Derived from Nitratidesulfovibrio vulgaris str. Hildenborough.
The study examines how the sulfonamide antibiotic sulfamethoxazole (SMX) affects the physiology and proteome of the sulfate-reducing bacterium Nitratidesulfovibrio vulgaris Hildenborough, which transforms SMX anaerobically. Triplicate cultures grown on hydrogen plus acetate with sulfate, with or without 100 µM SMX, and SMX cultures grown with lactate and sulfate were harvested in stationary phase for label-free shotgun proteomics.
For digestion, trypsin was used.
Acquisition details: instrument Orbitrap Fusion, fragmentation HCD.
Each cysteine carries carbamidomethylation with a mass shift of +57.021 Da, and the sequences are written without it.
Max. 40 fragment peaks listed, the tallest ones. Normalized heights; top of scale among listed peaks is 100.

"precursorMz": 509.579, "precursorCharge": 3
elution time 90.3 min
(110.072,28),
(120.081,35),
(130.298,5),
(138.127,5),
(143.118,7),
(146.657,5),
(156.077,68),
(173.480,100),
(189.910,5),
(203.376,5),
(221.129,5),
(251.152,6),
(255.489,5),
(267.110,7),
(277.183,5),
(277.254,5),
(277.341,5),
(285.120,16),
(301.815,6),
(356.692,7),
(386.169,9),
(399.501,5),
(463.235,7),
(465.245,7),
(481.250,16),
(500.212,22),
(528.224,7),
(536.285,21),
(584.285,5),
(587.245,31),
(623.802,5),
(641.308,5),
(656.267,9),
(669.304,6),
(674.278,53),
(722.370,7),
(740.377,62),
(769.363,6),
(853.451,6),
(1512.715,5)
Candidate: VLHDAFGLSSNTEH
Probability: 99%
Close rivals: none found
Molecular formula: C66H99N19O23 | Matched intensity: 61% | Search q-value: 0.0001 | Protein: Aspartokinase (DVU_1913, Q72AS8) | Protein's organism: Nitratidesulfovibrio vulgaris | Observed mass: 1525.715 Da | Order not fixed by the main ion series: V1-D4, F6-G7
Identified fragments:
110.072	H immonium
120.081	F immonium
156.077	y1+
251.152	internal-LH
267.110	y2-H2O+
285.120	y2+
386.169	y3+
465.245	b4+
500.212	y4+
536.285	b5+
587.245	y5+
656.267	y6-H2O+
674.278	y6+
722.370	b7-H2O+
740.377	b7+